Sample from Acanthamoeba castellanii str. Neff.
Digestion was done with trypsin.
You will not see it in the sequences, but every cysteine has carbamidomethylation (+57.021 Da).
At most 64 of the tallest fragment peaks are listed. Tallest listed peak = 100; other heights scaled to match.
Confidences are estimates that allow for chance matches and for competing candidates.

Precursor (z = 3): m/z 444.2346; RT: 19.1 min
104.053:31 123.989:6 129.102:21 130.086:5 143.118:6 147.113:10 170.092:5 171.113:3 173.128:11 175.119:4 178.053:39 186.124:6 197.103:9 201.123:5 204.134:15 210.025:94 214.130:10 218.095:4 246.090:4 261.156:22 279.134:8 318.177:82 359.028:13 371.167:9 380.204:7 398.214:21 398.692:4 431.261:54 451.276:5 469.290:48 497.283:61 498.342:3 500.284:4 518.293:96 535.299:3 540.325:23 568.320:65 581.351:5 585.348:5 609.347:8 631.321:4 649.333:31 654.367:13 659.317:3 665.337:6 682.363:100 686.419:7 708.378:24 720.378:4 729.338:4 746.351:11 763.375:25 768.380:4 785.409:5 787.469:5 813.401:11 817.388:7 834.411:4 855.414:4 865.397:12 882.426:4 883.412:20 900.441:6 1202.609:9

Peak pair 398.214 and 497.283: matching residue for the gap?
Difference 99.069, in line with valine (V) (residue mass 99.068).

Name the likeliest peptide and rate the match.
GRPSVANMSLGGGK (firm)

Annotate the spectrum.
m/z 147.113: y(1)
m/z 204.134: y(2)
m/z 261.156: y(3)
m/z 318.177: y(4)
m/z 431.261: y(5)
m/z 518.293: y(6)
m/z 649.333: y(7)
m/z 763.375: y(8)
m/z 834.411: y(9)
m/z 214.130: b(2)
m/z 398.214: b(4)
m/z 497.283: b(5)
m/z 568.320: b(6)
m/z 682.363: b(7)
m/z 813.401: b(8)
m/z 900.441: b(9)
m/z 129.102: y(1)-H2O
m/z 130.086: y(1)-NH3
m/z 186.124: y(2)-H2O
m/z 500.284: y(6)-H2O
m/z 631.321: y(7)-H2O
m/z 746.351: y(8)-NH3
m/z 817.388: y(9)-NH3
m/z 197.103: b(2)-NH3
m/z 380.204: b(4)-H2O
m/z 665.337: b(7)-NH3
m/z 398.692: b(8)-NH3++
m/z 882.426: b(9)-H2O
m/z 883.412: b(9)-NH3
m/z 469.290: a(5)
m/z 540.325: a(6)
m/z 654.367: a(7)
m/z 785.409: a(8)
m/z 143.118: internal VA-CO
m/z 171.113: internal VA
m/z 173.128: internal SL-CO
m/z 201.123: internal SL
m/z 218.095: internal NM-CO
m/z 246.090: internal NM
m/z 104.053: imm M

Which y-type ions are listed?
y1, y2, y3, y4, y5, y6, y7, y8 and y9.

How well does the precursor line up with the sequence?
Using the theoretical m/z of 444.2347, one obtains an error of -0.3 ppm.